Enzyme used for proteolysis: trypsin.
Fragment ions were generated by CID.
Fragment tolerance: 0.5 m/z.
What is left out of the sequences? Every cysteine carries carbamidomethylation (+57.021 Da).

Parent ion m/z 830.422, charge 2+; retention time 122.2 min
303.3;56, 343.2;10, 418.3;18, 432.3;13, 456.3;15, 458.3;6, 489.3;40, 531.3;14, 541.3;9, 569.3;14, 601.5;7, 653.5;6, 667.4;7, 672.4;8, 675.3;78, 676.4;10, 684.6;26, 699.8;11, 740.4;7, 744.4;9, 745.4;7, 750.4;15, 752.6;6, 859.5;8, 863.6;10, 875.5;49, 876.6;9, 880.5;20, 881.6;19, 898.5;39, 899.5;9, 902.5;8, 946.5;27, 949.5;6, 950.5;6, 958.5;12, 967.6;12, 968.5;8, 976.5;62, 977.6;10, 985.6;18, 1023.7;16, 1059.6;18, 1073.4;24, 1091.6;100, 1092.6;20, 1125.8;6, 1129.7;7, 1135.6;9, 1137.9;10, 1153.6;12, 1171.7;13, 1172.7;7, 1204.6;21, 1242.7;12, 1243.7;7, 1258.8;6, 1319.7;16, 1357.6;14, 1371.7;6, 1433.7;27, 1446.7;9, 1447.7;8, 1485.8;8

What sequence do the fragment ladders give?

The precursor ion at m/z 830.422 carries charge 2+, so its neutral mass is 1658.829 Da.

With water plus a proton (19.018) as the starting point, the y ladder from the C-terminus reads:
y2 303.3: +284.3 = a mass that would fit F + H, or H + M(+15.99), or K/Q + R
y3 418.3: +115.0 = D
y4 489.3: +71.0 = A
y5 675.3: +186.0 = W
y7 875.5: +200.2 = a mass that would fit A + E, or L/I + S, or T + V
y8 976.5: +101.0 = T
y9 1091.6: +115.1 = D
y10 1204.6: +113.0 = L/I
y11 1319.7: +115.1 = D
y12 1433.7: +114.0 = N
From the last y ion to the whole peptide (MH+): 226.1 = a mass that would fit E + P, or L/I + L/I

b fragments, read from the N-terminus, starting with one proton (1.007):
b(n) 456.3: +455.3 = unidentified residues
b(n) 569.3: +113.0 = L/I
b(n) 898.5: +329.2 = unidentified residues
b(n) 985.6: +87.1 = S
b(n) 1171.7: +186.1 = W
b(n) 1242.7: +71.0 = A
b(n) 1357.6: +114.9 = D
b(n) 1485.8: +128.2 = K/Q
Difference between MH+ less water and the last b ion: 156.0 = R

Across the two ladders, b 898.5 to the complement of y 875.5: 113.2 = L/I

Sequence with mass gaps: (226.1 Da)NDLDTLSWAD(K/Q)R. L = Leu or Ile.

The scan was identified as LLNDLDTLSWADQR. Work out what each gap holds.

Gap 226.1 -> LL (226.168)
The whole peptide comes to 1658.826 Da, against 1658.829 measured.

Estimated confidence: secure, 99%
Fragment annotation: 303.3 = y2; 418.3 = y3; 456.3 = b4; 489.3 = y4; 541.3 = a5; 569.3 = b5; 667.4 = b6-NH3; 675.3 = y5; 676.4 = y5 M+1; 744.4 = y6-H2O; 875.5 = y7; 876.6 = y7 M+1; 880.5 = b8-H2O; 898.5 = b8; 899.5 = b8 M+1; 958.5 = y8-H2O; 967.6 = b9-H2O; 976.5 = y8; 977.6 = y8 M+1; 985.6 = b9; 1091.6 = y9; 1092.6 = y9 M+1; 1153.6 = b10-H2O; 1171.7 = b10; 1172.7 = b10 M+1; 1204.6 = y10; 1242.7 = b11; 1243.7 = b11 M+1; 1319.7 = y11; 1357.6 = b12; 1433.7 = y12; 1485.8 = b13